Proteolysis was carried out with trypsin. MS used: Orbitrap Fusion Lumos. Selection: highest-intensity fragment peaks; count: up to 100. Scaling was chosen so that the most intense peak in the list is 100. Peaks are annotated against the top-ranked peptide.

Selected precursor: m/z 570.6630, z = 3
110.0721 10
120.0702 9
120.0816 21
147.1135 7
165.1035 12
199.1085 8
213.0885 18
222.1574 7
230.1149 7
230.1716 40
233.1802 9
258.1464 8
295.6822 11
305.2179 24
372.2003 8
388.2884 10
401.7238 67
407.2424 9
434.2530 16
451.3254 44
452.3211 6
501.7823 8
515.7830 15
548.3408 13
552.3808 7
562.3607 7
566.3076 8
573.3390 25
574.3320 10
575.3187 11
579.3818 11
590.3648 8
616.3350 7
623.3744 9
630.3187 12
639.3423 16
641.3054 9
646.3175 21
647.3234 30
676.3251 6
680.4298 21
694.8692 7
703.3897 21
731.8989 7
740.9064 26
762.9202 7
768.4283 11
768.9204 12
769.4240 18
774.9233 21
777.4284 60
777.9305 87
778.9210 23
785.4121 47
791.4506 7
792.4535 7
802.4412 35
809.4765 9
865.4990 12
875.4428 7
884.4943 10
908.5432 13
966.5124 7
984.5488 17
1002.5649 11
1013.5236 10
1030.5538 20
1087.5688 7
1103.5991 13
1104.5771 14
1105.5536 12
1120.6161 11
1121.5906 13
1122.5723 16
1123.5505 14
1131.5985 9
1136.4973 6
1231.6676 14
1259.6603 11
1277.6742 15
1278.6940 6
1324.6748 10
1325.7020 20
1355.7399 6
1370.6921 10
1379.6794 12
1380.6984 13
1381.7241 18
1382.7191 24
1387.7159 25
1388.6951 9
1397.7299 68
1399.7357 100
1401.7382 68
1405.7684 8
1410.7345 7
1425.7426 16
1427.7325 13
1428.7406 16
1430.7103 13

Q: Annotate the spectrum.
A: b2²⁺ (295.6822), cleaved tag (305.2179), b4²⁺ (401.7238), b1 (434.2530), y1 (451.3254), b6²⁺ (515.7830), a2 (562.3607), b7²⁺ (566.3076), b2-NH3 (573.3390), y2 (579.3818), b2 (590.3648), b8²⁺ (630.3187), y3 (680.4298), b4-NH3 (785.4121), y4-H2O (791.4506), y4-NH3 (792.4535), b4 (802.4412), y4 (809.4765), b5-NH3 (884.4943), y5 (908.5432), a6 (1002.5649), b6-NH3 (1013.5236), b6 (1030.5538), y7-NH3 (1103.5991), y7 (1120.6161), b7 (1131.5985), a8 (1231.6676), b8 (1259.6603)

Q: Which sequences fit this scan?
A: (+304.21)-ERPDVETQK(+304.21) 0.99

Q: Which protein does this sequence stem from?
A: Ubiquitin carboxyl-terminal hydrolase 4 (Usp4, P35123), residues 9 to 17.

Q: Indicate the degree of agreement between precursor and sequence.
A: Since the calculated m/z is 570.6608, the error works out to +3.9 ppm.

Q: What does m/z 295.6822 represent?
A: The ion b2²⁺ gives the peak at m/z 295.6822; it corresponds to the first 2 residues (ER), charge 2+.